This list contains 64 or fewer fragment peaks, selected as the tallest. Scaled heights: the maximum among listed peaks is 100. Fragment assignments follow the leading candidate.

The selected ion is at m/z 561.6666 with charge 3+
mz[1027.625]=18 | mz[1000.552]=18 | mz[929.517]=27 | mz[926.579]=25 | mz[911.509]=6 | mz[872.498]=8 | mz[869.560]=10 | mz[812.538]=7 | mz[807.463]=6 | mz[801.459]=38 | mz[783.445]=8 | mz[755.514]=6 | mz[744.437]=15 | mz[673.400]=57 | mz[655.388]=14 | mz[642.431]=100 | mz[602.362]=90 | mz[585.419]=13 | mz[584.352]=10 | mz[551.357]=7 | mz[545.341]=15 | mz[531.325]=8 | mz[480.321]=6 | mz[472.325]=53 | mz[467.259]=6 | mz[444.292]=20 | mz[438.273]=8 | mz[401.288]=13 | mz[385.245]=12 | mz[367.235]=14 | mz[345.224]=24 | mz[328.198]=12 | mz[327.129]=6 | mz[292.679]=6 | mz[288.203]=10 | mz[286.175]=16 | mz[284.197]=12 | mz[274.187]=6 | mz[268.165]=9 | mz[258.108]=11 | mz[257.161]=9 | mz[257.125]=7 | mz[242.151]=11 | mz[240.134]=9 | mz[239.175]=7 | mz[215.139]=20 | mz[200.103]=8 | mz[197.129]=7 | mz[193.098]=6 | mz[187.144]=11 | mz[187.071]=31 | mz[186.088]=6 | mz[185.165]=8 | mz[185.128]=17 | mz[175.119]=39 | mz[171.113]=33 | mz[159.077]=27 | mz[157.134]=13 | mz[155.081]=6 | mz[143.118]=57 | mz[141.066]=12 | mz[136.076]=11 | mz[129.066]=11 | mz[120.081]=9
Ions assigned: 159.077: a2; 175.119: y1; 187.071: b2; 242.151: internal GIA; 258.108: b3; 268.165: internal SVV-H2O; 286.175: internal SVV; 288.203: y2; 327.129: b4-H2O; 401.288: y3; 472.325: y4; 642.431: y6; 755.514: y7; 812.538: y8; 869.560: y9; 926.579: y10; 1027.625: y11
Best hit: GEASVVLTGGGIGIALLR
ID confidence: 0.99
PTMs: none; Formula: C74H131N21O23; Monoisotopic mass: 1681.9727 Da; Precursor mass error: +3.1 ppm; Backbone bonds with an ion: 12 of 17; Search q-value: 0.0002; Protein: 6-phosphogluconolactonase (devB, Q0RH15); Residues: 36-53; Residues whose order the peaks leave open: G1-E2, S4-L7, G13-I14
Likely interfering peptide: GLLTLALAGAGAAGTVAVR [z=3] - 171.113: b2; 274.187: y2; 284.197: b3; 345.224: y3; 385.245: b4; 444.292: y4; 545.341: y5; 602.362: y6; 673.400: y7; 744.437: y8; 801.459: y9; 872.498: y10; 929.517: y11; 1000.552: y12

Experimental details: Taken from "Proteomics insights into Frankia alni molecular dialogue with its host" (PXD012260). Origin (species): Frankia alni ACN14a. Conditions of this sample: strain: ACN14a. The sample was digested using trypsin. Recorded on Q Exactive.